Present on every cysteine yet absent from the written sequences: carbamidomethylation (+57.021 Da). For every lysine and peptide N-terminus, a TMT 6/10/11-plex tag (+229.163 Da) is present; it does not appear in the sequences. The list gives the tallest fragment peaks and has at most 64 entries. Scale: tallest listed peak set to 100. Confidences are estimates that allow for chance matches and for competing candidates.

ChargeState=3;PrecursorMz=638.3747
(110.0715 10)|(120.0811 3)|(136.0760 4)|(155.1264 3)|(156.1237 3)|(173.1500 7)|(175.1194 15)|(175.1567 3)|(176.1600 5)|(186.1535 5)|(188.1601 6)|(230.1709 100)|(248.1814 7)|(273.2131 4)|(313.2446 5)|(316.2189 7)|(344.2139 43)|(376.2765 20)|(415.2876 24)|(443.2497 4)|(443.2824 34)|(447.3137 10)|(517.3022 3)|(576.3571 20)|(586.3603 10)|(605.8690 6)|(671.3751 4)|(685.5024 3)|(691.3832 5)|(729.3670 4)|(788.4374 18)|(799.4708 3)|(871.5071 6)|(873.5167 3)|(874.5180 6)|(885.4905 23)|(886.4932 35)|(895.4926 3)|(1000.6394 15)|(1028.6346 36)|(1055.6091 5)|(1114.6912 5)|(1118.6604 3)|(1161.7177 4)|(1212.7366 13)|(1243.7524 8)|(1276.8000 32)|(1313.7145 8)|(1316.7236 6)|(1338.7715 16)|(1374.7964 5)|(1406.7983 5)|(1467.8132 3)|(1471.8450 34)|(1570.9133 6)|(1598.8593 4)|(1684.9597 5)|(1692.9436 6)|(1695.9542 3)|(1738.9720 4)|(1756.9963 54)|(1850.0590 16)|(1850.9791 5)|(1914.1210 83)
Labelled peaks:
mz,ion
230.1709,intact tag
344.2139,b1+
1028.6346,b5+
443.2824,b2+
415.2876,a2+
885.4905,y6+
376.2765,y1+
576.3571,y3+
788.4374,y5+
1000.6394,a5+
447.3137,y2+
586.3603,int. PMK
316.2189,a1+
691.3832,y4+
671.3751,b4+
443.2497,y6++
895.4926,int. PMKPPD
Assignment: NVPMKPPDEAK
Reliability: 0.99
Mods: only the fixed ones
Elemental formula: C77[13C]12H148N17[15N]3O23S
Matched intensity: 44%
From protein: Bromodomain-containing protein 9 (BRD9, Q9H8M2)
Position in protein: 464-474
Protein's organism: Homo sapiens
Stretches of unproven order: P3-M4

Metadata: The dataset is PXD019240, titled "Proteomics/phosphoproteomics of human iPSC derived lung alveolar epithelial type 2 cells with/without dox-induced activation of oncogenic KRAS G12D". Sample from Homo sapiens. Conditions of this sample: strain: iPSC line with NKX2-1 GFP and SFTPC tdTomato reporters; material: iPSC-derived alveolar epithelial type 2 cells; genotype: doxycycline-inducible KRAS G12D in AAVS1; extract: whole proteome; tmt mix: doxycycline vs vehicle. Proteolysis: trypsin. Instrument | Q Exactive HF-X. The software merged each recognised isotope cluster into one peak at charge 1.